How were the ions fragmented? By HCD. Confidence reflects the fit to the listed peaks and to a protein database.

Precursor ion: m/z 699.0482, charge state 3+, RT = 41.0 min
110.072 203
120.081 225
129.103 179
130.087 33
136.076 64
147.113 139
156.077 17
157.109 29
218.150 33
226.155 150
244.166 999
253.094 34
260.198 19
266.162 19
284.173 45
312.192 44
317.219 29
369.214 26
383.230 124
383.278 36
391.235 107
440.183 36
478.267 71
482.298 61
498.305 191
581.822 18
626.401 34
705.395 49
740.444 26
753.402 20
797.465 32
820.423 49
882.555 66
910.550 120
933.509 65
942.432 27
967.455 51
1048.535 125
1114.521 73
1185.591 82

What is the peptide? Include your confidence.
1. RIIDKNGIHDLDNISFPK	99%

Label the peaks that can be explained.
ion	m/z
imm H	110.072
imm F	120.081
y1-H2O	129.103
y1-NH3	130.087
y1	147.113
y2-H2O	226.155
y2	244.166
int HD	253.094
b3	383.278
y3	391.235
y4	478.267
b4	498.305
b10++	581.822
b5	626.401
y6	705.395
b6	740.444
b7	797.465
y7	820.423
a8	882.555
b8	910.550
y8	933.509
y9	1048.535
y10	1185.591

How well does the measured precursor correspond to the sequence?
The m/z should be 699.0480 in theory, so the error is +0.3 ppm.